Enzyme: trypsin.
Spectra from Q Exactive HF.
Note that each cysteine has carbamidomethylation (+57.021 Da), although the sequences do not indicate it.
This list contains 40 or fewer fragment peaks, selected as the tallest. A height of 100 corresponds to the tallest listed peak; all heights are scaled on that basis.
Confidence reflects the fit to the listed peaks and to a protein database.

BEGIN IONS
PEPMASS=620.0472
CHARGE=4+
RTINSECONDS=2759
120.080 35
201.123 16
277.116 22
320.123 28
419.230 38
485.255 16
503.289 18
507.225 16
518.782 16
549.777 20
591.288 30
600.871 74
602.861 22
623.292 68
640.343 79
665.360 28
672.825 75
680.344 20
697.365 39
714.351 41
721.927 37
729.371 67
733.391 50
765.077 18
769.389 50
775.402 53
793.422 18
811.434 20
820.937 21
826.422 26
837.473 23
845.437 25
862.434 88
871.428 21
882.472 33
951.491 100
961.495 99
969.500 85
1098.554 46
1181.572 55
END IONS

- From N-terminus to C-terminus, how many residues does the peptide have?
  The peptide is 23 residues long.

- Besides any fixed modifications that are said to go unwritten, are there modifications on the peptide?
  Yes, modified as follows: oxidation on M14.

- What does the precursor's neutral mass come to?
  2476.160 Da, i.e. (m/z − 1.00728) × 4.

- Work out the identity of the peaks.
  503.289 (y4), 640.343 (y5), 769.389 (y6), 882.472 (y7), 969.500 (y8), 485.255 (y8(2+)), 1098.554 (y9), 549.777 (y9(2+)), 623.292 (y10(2+)), 672.825 (y11(2+)), 729.371 (y12(2+)), 1181.572 (y22(2+)), 591.288 (y22(4+)), 320.123 (b3), 951.491 (y8-H2O), 697.365 (y12-CH4SO(2+)), 862.434 (y16-H2O(2+)), 201.123 (int(SL)), 120.080 (F immonium)

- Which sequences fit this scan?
  * DGFVMGEGAGVLVM[Oxidation]ESLEHAEKR, 0.99